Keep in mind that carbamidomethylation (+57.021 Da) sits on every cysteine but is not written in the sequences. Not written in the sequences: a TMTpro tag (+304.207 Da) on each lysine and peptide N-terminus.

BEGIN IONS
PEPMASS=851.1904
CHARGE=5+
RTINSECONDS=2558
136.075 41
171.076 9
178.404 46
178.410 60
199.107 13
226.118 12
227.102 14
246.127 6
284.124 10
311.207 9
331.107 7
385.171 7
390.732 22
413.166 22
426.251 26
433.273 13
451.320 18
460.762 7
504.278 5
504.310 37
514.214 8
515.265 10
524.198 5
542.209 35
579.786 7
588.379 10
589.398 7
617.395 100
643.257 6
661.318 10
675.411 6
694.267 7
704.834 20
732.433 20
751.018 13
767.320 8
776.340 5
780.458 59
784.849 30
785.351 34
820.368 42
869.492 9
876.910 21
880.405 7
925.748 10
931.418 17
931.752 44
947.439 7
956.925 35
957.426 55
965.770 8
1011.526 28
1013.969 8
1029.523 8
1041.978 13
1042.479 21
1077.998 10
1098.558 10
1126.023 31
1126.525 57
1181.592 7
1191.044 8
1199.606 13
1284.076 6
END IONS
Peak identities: immonium Y = 136.075 | int(TP) = 199.107 | int(PAG) = 226.118 | int(PE) = 227.102 | int(PEG) = 284.124 | int(TPEG) = 385.171 | int(PEGE) = 413.166 | b1 = 433.273 | y1 = 451.320 | b2 = 504.310 | y6^2 = 515.265 | int(PEGEE) = 542.209 | y7^2 = 579.786 | y2 = 588.379 | a3 = 589.398 | b3 = 617.395 | y8^2 = 661.318 | y3 = 675.411 | y9^2 = 704.834 | y4 = 732.433 | y17^3 = 751.018 | y10-NH3^2 = 776.340 | b4 = 780.458 | y10^2 = 784.849 | y10^2 13C = 785.351 | y11^2 = 820.368 | y5 = 869.492 | y12^2 = 876.910 | y22^3 = 931.418 | y22^3 13C = 931.752 | y13^2 = 956.925 | y13^2 13C = 957.426 | b6 = 1011.526 | y6 = 1029.523 | y15^2 = 1041.978 | y15^2 13C = 1042.479 | b7 = 1098.558 | y17^2 = 1126.023 | y17^2 13C = 1126.525 | b8-H2O = 1181.592 | b8 = 1199.606
Matches:
  QALYACSTCTPEGEEPAGICLACSYECHGSHK (prob. 0.99)
PTMs: only the fixed ones; Molecular formula: C165[13C]14H277N45[15N]4O60S5; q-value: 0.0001; Neutral mass: 4250.916 Da

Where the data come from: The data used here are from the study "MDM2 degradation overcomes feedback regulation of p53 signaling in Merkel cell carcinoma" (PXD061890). Sample origin: Homo sapiens. For digestion, trypsin was used. Acquisition details: instrument Orbitrap Fusion Lumos, fragmentation HCD.